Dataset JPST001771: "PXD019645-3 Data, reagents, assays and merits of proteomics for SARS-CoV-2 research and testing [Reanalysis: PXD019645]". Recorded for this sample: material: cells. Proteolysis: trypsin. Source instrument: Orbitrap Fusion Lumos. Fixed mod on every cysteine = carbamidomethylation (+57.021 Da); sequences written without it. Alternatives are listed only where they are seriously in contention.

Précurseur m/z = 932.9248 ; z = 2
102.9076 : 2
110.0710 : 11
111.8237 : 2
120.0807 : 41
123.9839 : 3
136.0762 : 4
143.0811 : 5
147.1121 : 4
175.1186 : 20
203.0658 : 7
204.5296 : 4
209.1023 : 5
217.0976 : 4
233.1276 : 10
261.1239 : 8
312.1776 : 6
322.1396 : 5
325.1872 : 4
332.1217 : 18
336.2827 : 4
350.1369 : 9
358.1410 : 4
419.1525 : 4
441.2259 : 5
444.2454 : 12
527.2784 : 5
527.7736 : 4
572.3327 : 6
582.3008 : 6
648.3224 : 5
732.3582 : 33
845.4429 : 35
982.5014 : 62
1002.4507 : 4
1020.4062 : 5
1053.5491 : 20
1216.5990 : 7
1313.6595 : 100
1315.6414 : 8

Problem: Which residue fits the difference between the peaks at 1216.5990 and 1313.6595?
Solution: The distance between the peaks is 97.0605, which fits the residue mass of proline (P), 97.0528.

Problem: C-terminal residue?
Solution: R, that is, arginine.

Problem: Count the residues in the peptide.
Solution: The peptide has 15 residues.

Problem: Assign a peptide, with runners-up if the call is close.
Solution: DSFSDPYAHICFLHR
Probability correct: 99%

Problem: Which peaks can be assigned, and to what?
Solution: 110.0710 [Imm-H], 120.0807 [Imm-F], 136.0762 [Imm-Y], 175.1186 [y1+], 203.0658 [b2+], 209.1023 [int(AH)], 233.1276 [int(PY-CO)], 261.1239 [int(PY)], 312.1776 [y2+], 322.1396 [a3+], 332.1217 [b3-H2O+], 350.1369 [b3+], 419.1525 [b4-H2O+], 527.2784 [y8++], 572.3327 [y4+], 582.3008 [int(PYAHI)], 732.3582 [y5+], 845.4429 [y6+], 982.5014 [y7+], 1020.4062 [b9+], 1053.5491 [y8+], 1216.5990 [y9+], 1313.6595 [y10+]